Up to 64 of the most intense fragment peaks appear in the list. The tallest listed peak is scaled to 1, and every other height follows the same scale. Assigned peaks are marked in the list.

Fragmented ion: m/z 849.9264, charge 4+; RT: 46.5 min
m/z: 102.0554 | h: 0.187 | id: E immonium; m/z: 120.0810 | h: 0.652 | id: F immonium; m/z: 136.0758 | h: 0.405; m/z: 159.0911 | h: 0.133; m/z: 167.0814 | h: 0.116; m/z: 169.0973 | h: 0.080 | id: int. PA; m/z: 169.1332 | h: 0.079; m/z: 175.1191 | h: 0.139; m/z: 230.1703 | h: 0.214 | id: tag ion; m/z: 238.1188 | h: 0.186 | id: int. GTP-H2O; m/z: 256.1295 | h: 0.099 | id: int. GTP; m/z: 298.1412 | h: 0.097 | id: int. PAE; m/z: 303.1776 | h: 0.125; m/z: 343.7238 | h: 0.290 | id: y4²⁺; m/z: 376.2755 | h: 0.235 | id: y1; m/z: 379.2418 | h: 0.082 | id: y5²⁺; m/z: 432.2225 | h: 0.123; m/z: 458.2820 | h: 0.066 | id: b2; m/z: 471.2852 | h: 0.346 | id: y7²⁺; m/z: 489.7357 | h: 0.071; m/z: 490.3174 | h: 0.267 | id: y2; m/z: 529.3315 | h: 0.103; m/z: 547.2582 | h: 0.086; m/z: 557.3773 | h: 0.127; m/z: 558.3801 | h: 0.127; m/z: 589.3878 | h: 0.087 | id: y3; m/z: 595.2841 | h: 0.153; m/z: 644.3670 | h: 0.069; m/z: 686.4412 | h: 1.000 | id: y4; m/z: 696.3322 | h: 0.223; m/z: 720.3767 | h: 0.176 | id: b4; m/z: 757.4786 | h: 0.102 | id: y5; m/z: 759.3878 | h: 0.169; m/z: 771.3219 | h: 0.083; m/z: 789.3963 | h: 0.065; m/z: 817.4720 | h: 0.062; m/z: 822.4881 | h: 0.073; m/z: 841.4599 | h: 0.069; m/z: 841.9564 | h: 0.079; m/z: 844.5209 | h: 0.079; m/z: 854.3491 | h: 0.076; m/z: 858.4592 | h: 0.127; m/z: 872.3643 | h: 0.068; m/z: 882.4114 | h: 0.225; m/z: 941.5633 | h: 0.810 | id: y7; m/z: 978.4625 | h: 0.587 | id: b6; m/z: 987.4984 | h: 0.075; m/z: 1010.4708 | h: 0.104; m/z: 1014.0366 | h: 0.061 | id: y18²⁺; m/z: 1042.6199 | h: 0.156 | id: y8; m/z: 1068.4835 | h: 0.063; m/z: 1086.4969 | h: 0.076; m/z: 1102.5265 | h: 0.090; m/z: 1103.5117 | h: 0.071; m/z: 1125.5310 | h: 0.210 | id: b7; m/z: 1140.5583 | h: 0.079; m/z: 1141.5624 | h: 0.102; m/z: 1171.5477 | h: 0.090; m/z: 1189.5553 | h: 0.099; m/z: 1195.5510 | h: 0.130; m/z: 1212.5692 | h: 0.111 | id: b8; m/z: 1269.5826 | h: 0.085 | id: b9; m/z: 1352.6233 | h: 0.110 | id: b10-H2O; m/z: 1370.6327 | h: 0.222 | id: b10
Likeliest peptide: (+229.16)-VEFDEEFSGTPAEGTGEETLTPSAPVNK(+229.16)
Confidence: 99%
Formula: C143[13C]8H232N32[15N]2O54
Calculated monoisotopic mass: 3395.6662 Da
From protein: DNA topoisomerase 2 (Top2b, A0A8I5Y7L4)
Neutral mass: 3395.676 Da
Residues whose order the peaks leave open: V1-E2, F3-D4, P11-L20, P22-S23

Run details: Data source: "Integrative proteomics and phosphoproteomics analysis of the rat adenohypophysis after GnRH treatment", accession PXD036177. Sampled organism(s): Rattus norvegicus. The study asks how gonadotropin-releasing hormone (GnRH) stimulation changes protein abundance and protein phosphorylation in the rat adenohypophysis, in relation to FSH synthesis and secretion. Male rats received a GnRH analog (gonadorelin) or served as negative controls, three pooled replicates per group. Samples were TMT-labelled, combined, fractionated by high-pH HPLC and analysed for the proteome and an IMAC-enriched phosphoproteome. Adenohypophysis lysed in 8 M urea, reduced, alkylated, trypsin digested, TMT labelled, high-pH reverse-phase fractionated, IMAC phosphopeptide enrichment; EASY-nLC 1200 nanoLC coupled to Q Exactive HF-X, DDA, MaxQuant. Recorded for this sample: material: adenohypophysis; multiplexed conditions: negative control and GnRH (gonadorelin) treated. Digest: trypsin. The experiment used HCD for fragmentation.